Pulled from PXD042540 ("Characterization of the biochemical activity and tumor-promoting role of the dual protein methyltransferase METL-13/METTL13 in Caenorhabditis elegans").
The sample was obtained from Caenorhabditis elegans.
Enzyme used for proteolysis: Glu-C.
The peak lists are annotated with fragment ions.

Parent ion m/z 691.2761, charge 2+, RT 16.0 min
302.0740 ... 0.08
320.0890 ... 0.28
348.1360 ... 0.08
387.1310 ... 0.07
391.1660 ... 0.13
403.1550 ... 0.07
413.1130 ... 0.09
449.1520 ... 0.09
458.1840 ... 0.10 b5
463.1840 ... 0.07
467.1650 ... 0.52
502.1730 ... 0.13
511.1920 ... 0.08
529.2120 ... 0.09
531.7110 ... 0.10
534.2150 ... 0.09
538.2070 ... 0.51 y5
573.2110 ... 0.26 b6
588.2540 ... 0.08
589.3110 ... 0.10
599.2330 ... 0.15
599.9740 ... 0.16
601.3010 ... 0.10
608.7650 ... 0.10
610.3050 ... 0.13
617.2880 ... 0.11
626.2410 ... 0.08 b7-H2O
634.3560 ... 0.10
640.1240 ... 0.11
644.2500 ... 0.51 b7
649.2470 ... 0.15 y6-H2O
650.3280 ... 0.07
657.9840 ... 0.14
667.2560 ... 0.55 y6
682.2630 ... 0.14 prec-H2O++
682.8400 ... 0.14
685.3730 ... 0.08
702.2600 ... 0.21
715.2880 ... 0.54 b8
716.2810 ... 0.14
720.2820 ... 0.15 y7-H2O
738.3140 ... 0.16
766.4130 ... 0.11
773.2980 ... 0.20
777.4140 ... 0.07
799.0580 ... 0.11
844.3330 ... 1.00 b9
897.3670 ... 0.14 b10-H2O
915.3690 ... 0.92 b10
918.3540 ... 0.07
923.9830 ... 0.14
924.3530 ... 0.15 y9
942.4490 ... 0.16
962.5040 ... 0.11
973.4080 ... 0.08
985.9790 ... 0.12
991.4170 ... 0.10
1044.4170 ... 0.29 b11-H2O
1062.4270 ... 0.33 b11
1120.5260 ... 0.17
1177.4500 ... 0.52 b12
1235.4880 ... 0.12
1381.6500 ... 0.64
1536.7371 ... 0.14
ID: AAADEDAAEAFDGE [firm]
Modified residues: none
Chemical formula: C56H80N14O27
Monoisotopic mass: 1380.5317 Da
Backbone bonds with an ion: 8 of 13
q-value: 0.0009
Protein: Tubulin beta-1 chain (mec-7, P12456)
Species: Caenorhabditis elegans
Observed mass: 1380.538 Da
Order taken from the database: A1-E5, G13-E14